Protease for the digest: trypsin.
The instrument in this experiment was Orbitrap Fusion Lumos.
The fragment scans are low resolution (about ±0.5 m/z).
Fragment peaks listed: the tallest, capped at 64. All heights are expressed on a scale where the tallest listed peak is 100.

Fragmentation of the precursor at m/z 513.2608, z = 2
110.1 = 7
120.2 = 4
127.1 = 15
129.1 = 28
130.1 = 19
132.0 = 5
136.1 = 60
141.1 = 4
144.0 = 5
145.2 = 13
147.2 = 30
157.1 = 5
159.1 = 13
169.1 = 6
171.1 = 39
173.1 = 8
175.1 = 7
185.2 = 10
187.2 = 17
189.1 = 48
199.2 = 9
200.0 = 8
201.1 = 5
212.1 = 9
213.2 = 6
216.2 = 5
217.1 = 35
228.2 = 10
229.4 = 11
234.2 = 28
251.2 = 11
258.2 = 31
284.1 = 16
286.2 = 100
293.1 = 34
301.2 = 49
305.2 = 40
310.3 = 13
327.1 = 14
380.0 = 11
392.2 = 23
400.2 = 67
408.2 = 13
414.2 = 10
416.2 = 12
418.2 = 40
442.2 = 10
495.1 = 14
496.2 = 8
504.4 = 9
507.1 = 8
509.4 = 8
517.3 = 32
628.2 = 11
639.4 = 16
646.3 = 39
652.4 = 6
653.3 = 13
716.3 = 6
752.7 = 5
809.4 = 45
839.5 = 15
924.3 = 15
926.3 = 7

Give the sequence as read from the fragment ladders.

Precursor at m/z 513.2608 and 2+, hence neutral mass 1024.507 Da.

y series read C-terminus first; origin at water plus a proton (19.018):
y1 147.2: +128.2 = K/Q
y2 234.2: +87.0 = S
y3 305.2: +71.0 = A
y4 418.2: +113.0 = L/I
y5 517.3: +99.1 = V
y6 646.3: +129.0 = E
y7 809.4: +163.1 = Y
y8 924.3: +114.9 = D
Final y -> MH+: 101.2 = T

b series read N-terminus first; origin at a proton (1.007):
b2 217.1: +216.1 = a gap that could be D + T, or E + S
b3 380.0: +162.9 = Y

The matched peptide reads TDYEVLASK and has a calculated mass of 1024.508 Da. The steps do not tell L from I or K from Q, so the letters chosen there are not shown by the ladders.

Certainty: almost certain
Peak identities:
129.1	y1-H2O
136.1	Imm-Y
147.2	y1
189.1	a2
199.2	b2-H2O
216.2	y2-H2O
217.1	b2
234.2	y2
305.2	y3
380.0	b3
418.2	y4
504.4	precursor-H2O 2+
517.3	y5
646.3	y6
809.4	y7
924.3	y8